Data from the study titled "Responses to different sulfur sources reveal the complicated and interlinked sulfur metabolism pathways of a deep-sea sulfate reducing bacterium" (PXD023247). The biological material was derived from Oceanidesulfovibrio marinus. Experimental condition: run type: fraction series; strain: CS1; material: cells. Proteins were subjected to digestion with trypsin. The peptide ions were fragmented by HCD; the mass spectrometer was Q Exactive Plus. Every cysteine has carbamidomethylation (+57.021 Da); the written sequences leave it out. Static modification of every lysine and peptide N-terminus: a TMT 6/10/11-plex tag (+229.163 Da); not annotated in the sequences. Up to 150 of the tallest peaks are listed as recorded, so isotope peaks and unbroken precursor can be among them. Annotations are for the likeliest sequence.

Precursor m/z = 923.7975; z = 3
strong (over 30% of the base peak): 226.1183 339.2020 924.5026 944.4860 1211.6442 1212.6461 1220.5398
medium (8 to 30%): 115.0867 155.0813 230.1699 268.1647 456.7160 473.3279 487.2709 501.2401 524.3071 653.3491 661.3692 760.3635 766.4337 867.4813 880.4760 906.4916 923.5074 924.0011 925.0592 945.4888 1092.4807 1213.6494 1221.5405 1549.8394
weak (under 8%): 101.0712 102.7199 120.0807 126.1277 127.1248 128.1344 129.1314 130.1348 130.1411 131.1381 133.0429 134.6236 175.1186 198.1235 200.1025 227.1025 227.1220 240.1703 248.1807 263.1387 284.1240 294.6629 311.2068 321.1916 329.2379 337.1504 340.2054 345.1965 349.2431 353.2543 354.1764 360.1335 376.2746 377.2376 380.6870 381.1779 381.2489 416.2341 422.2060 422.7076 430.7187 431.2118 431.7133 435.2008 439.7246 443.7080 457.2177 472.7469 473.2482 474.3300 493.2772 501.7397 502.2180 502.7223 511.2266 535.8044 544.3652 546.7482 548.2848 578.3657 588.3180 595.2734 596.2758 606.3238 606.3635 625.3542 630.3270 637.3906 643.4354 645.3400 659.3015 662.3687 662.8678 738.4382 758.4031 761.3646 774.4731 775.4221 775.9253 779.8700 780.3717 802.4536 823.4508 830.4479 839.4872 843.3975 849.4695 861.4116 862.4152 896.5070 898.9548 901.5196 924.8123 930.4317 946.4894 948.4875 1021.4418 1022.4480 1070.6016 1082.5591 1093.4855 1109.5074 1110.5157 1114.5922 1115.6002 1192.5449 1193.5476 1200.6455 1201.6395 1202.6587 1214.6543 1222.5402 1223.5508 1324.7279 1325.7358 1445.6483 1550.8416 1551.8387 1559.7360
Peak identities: 1211.6442 y11; 1220.5398 b10; 1212.6461 y11 iso1; 944.4860 y8; 339.2020 PQL internal; 1221.5405 b10 iso1; 945.4888 y8 iso1; 760.3635 b6; 1213.6494 y11 iso2; 1092.4807 b9; 1549.8394 y14; 230.1699 intact tag; 661.3692 y5; 487.2709 b3; 268.1647 LPG internal; 1550.8416 y14 iso1; 128.1344 reporter ion; 861.4116 b7; 126.1277 reporter ion; 130.1411 reporter ion; 133.0429 imm. C(cam); 130.1348 reporter ion; 1021.4418 b8; 175.1186 y1; 131.1381 reporter ion; 588.3180 b4; 127.1248 reporter ion; 1222.5402 b10 iso2; 1093.4855 b9 iso1; 1324.7279 y12; 129.1314 reporter ion; 946.4894 y8 iso2; 101.0712 imm. Q; 1192.5449 a10; 340.2054 PQL internal iso1; 360.1335 CAQ internal; 1114.5922 y10; 761.3646 b6 iso1; 662.3687 y5 iso1; 472.7469 y8^2; 645.3400 b5; 606.3238 y11^2; 1325.7358 y12 iso1; 1193.5476 a10 iso1; 1551.8387 y14 iso2; 1022.4480 b8 iso1; 862.4152 b7 iso1; 775.9253 y14^2 iso1; 606.3635 PQLPGI internal; 1214.6543 y11 iso3; 843.3975 b7-H2O; 548.2848 y4; 284.1240 PAD internal; 493.2772 PQLPG internal; 416.2341 b2; 1445.6483 b12; 775.4221 y14^2; 345.1965 b1; 1115.6002 y10 iso1; 1223.5508 b10 iso3; 830.4479 y15-H2O^2; 354.1764 QPQ internal; 473.2482 y8^2 iso1; 435.2008 y3; 381.2489 LPGI internal
Likeliest peptide: DAATGDTCAQPQLPGIPADILMER, 0.99
Modified residues: only the fixed ones
Formula: C114[13C]4H194N31[15N]O40S2
Theoretical neutral mass: 2768.3676 Da
Error: +1.1 ppm
Explained intensity: 48%
Cleavages seen: 18 of 23
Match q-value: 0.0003
Measured neutral mass: 2768.371 Da
Residues whose order the peaks leave open: P11-Q12, G15-I16, P17-D19, M22-E23